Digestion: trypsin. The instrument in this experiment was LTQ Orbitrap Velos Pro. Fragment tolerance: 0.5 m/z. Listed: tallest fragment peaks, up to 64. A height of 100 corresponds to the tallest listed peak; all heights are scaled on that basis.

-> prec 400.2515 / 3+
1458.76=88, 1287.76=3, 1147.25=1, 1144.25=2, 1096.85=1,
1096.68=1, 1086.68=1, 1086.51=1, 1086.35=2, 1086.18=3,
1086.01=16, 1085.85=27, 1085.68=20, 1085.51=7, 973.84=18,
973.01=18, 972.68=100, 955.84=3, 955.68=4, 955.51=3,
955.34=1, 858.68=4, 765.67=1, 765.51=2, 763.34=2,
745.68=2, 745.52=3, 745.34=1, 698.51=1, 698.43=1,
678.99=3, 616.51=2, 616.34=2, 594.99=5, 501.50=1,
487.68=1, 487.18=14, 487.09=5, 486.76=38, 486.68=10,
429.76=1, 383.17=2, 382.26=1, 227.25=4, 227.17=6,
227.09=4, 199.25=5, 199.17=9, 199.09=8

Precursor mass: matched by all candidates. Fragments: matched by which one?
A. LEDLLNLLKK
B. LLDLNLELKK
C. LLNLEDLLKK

LLNLEDLLKK (C). Matches (b and y ions) = 3 for A, 5 for B and 10 for C.

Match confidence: 99%
Labelled peaks: 972.68 [y(8)+], 486.76 [y(8)++], 1085.85 [y(9)+], 199.17 [a(2)+], 227.17 [b(2)+], 955.68 [y(8)-NH3+], 858.68 [y(7)+], 745.52 [y(6)+], 616.51 [y(5)+], 698.43 [b(6)+]